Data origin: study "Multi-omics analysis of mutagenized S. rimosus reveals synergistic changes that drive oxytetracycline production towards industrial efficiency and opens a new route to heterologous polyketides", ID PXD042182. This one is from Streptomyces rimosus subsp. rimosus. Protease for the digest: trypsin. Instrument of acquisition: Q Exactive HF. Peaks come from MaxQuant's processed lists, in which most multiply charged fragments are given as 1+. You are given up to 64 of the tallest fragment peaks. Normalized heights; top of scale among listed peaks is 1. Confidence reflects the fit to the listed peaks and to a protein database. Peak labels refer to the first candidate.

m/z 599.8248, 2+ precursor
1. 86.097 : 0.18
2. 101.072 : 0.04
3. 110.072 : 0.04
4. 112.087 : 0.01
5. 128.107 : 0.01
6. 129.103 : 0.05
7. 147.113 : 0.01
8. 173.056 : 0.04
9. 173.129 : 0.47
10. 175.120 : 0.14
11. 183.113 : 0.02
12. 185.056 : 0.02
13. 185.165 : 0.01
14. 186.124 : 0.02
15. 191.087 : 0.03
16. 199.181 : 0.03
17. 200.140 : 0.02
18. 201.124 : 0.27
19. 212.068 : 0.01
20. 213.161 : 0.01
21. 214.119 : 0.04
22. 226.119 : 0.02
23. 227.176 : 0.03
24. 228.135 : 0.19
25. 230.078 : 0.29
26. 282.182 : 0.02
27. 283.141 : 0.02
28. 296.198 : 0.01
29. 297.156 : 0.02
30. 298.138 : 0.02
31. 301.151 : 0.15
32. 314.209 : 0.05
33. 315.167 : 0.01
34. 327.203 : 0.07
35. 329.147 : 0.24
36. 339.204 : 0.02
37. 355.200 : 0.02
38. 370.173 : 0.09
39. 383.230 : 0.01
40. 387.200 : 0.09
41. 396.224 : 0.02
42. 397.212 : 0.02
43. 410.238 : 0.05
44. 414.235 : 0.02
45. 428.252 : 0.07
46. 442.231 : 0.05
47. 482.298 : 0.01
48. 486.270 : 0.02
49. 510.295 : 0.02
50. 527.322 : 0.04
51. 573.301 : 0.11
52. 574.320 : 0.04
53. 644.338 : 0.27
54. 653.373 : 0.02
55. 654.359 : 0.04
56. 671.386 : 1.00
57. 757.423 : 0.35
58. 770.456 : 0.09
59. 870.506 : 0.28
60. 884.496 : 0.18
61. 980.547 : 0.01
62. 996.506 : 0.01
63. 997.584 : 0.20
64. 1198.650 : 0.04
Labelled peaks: 175.120 is y1; 387.200 is y3; 486.270 is y4; 573.301 is y5; 644.338 is y6; 757.423 is y7; 870.506 is y8; 173.056 is b2; 230.078 is b3; 329.147 is b4; 442.231 is b5; 370.173 is y3-NH3; 212.068 is b3-H2O; 301.151 is a4; 414.235 is a5; 1198.650 is parent; 214.119 is internal GGV; 327.203 is internal GGVI; 355.200 is internal ASVP; 86.097 is imm(L/I); 112.087 is imm(R-NH3)
Best match: DGGVILASVPDR
Match probability: 0.99
Also possible: none close
Modified residues: none
Elemental formula: C51H87N15O18
Error: -0.3 ppm
Intensity explained: 43%
Bonds covered: 9 of 11
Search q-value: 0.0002
Source protein: YciI-like protein (SRIMR7_06095, A0ABY3YWJ1)
Protein's organism: Streptomyces rimosus
Observed mass: 1197.635 Da